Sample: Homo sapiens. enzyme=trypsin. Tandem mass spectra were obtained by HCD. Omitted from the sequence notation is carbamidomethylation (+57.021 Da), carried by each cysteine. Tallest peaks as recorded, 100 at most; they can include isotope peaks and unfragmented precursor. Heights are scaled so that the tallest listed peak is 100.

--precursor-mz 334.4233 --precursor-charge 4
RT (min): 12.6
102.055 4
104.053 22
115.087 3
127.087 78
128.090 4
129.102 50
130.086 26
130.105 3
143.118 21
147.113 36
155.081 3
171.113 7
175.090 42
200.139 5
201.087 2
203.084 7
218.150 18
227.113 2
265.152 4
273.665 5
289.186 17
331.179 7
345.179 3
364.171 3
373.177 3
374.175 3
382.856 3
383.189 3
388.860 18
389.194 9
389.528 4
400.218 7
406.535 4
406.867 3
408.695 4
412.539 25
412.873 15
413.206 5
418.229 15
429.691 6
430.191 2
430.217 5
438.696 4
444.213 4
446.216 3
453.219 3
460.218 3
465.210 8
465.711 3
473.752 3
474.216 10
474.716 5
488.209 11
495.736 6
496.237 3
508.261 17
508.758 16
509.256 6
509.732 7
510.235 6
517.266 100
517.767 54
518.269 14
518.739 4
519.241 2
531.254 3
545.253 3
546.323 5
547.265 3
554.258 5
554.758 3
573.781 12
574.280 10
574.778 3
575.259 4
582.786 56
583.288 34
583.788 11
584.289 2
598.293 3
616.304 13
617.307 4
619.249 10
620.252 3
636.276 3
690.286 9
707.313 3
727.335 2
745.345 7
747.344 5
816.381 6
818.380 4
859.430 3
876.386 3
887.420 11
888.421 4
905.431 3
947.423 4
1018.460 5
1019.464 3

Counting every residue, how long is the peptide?
Peptide length = 12 residues.

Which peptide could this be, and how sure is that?
VAMSREDKEAAK
Estimated confidence: confident, 99%
Other candidates: none close

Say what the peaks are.
- y1, 147.113
- y2, 218.150
- y3, 289.186
- y4, 418.229
- y5, 546.323
- y5^2+, 273.665
- y6^2+, 331.179
- y8^2+, 473.752
- y9^2+, 517.266
- y9^3+, 345.179
- y10^2+, 582.786
- y10^3+, 388.860
- y11^3+, 412.539
- b2, 171.113
- b10^3+, 373.177
- y1-18, 129.102
- y1-17, 130.086
- y2-18, 200.139
- y4-18, 400.218
- y5-17^2+, 265.152
- y9-18^2+, 508.261
- y10-18^2+, 573.781
- a2, 143.118
- AM-28 internal, 175.090
- EA internal, 201.087
- AM internal, 203.084
- AMSR internal, 446.216
- SRED internal, 488.209
- immonium E, 102.055
- immonium M, 104.053
- y1-18 isotope, 130.105
- y10^3+ isotope, 389.194
- y10^3+ 2nd isotope, 389.528
- y11^3+ isotope, 412.873
- y11^3+ 2nd isotope, 413.206
- y9-18^2+ isotope, 508.758
- y9-18^2+ 2nd isotope, 509.256
- y9^2+ isotope, 517.767
- y9^2+ 2nd isotope, 518.269
- y10-18^2+ isotope, 574.280
- y10-18^2+ 2nd isotope, 574.778
- y10^2+ isotope, 583.288
- y10^2+ 2nd isotope, 583.788
- y10^2+ 3rd isotope, 584.289

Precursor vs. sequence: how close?
We calculate m/z 334.4238, so the error is -1.4 ppm.

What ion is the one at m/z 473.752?
m/z 473.752, ion y8^2+, the last 8 residues (REDKEAAK), charge 2+.